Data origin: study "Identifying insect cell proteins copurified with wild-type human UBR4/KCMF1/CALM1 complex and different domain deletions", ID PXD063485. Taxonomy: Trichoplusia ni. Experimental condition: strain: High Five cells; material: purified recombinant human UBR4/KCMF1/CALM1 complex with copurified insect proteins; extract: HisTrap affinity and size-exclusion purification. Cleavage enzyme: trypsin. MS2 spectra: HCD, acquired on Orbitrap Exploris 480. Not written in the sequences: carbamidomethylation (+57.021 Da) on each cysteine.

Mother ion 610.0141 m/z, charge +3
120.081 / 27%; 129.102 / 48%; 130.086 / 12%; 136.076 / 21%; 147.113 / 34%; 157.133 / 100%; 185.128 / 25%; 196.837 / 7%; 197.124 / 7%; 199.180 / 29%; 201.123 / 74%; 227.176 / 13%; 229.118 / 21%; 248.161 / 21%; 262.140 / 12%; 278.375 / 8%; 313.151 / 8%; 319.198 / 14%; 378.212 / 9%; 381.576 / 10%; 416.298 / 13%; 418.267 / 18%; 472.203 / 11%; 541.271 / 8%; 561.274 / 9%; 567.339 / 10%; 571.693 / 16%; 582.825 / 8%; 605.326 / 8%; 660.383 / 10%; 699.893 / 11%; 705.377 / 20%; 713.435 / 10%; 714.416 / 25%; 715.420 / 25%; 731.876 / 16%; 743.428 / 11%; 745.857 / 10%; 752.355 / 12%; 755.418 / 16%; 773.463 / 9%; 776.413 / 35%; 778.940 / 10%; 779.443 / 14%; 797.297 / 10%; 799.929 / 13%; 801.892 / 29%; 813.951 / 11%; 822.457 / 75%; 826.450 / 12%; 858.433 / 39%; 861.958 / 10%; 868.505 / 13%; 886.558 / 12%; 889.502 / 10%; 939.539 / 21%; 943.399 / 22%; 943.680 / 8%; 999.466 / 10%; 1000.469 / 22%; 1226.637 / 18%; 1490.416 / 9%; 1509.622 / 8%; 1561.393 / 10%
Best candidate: ALSAQARQLLATADVATK
Confidence: 0.99
Mods: none
Molecular formula: C78H138N24O26
Theoretical neutral mass: 1827.0214 Da
Intensity explained: 52%
Backbone bonds with an ion: 11 of 17
Precursor neutral mass: 1827.020 Da
Peak annotations: [(129.102, "y1-H2O"), (130.086, "y1-NH3"), (147.113, "y1"), (157.133, "a2"), (185.128, "b2"), (199.180, "LL-CO internal"), (201.123, "y4-NH3++"), (227.176, "LL internal"), (248.161, "y2"), (319.198, "y3"), (418.267, "y4"), (705.377, "y7"), (743.428, "y14++"), (755.418, "b15++"), (776.413, "y8"), (778.940, "y15++"), (779.443, "y15++ isotope"), (813.951, "y16-NH3++"), (822.457, "y16++"), (826.450, "b8"), (889.502, "y9"), (939.539, "b9")]